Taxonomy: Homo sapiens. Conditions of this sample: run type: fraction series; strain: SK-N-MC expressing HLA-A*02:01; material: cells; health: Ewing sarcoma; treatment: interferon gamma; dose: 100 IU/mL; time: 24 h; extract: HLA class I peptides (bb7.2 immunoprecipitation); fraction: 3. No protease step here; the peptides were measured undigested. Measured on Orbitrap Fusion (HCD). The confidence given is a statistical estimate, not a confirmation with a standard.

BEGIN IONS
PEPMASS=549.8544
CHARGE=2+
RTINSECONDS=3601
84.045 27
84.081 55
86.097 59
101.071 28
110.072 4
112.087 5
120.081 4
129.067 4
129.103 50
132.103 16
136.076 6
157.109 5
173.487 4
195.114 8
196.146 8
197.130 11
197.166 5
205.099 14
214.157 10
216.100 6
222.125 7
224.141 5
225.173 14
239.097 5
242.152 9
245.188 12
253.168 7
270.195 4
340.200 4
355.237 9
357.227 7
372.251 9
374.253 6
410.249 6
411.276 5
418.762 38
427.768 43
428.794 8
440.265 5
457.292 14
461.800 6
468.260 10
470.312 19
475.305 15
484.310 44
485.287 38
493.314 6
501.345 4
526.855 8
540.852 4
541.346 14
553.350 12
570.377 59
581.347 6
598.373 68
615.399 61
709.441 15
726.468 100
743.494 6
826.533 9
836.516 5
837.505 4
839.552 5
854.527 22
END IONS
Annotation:
132.103 y1+ +L
245.188 y2+ +L
501.345 y4+ +KQ
270.195 b2+ +RL
357.227 b3+ +S
485.287 b4+ +Q
598.373 b5+ +L
726.468 b6+ +K
854.527 b7+ +Q
427.768 b7++
484.310 b8++ +L
355.237 y3-H2O+
253.168 b2-NH3+
340.200 b3-NH3+
468.260 b4-NH3+
581.347 b5-NH3+
709.441 b6-NH3+
836.516 b7-H2O+
837.505 b7-NH3+
418.762 b7-H2O++
475.305 b8-H2O++
457.292 a4+
570.377 a5+
826.533 a7+
540.852 p-H2O++
541.346 p-NH3++
214.157 QL-CO internal
216.100 SQ internal
242.152 QL internal
84.045 Imm-Q-NH3
84.081 Imm-K-NH3
86.097 Imm-L/I
101.071 Imm-Q
112.087 Imm-R-NH3
Best candidate: RLSQLKQLL
Match confidence: confident, 99%
Chemical formula: C49H91N15O13
Calculated monoisotopic mass: 1097.6921 Da
Bond coverage: 7 of 8
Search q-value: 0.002
Protein match: Coiled-coil domain-containing protein 124 (CCDC124, Q96CT7)
Location: 192-200
Organism: Homo sapiens
Measured neutral mass: 1097.694 Da
Order not fixed by the main ion series: R1-L2